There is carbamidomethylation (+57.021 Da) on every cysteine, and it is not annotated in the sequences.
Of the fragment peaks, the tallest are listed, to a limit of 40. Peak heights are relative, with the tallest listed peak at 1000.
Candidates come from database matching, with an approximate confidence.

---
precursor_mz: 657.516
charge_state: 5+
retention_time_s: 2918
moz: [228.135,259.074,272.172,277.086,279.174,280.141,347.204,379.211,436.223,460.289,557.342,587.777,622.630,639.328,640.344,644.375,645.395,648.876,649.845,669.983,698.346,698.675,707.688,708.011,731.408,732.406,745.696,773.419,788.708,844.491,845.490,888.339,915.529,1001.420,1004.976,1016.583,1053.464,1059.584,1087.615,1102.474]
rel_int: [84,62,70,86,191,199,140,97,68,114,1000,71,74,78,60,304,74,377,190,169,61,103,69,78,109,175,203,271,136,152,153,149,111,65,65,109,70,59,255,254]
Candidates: {"AAHVLM(+15.99)PHESTVEHTHVDINEM(+15.99)ESPLATR": 0.99}
Modified residues: oxidation on M6 and oxidation on M22
Bond coverage: 14 of 28
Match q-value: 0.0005
Source protein: Cytosolic purine 5'-nucleotidase (NT5C2, P49902)
Species: Homo sapiens
Order not fixed by the main ion series: A1-H3, L5-M6, P7-T11, V12-E13, H14-D18, A27-R29
Fragment annotation: 347.204 is y3, 460.289 is y4, 557.342 is y5, 279.174 is y5++, 644.375 is y6, 773.419 is y7, 622.630 is y16+++, 698.675 is y18+++, 280.141 is b3, 379.211 is b4, 639.328 is b6, 669.983 is b18+++, 707.688 is b19+++, 745.696 is b20+++, 788.708 is b21+++, 259.074 is internal EM(+15.99)-H2O, 277.086 is internal EM(+15.99)
Apparently also in the isolation window: QVATALQNLQTK (2+), giving 228.135 is b2, 731.408 is y6, 844.491 is y7, 915.529 is y8, 1016.583 is y9, 1087.615 is y10

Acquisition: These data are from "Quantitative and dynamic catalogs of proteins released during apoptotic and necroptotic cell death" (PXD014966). Origin (species): Homo sapiens. Experimental condition: time: 7 h; method: label-free. Enzymatic digestion was performed using trypsin. Fragmentation method: HCD.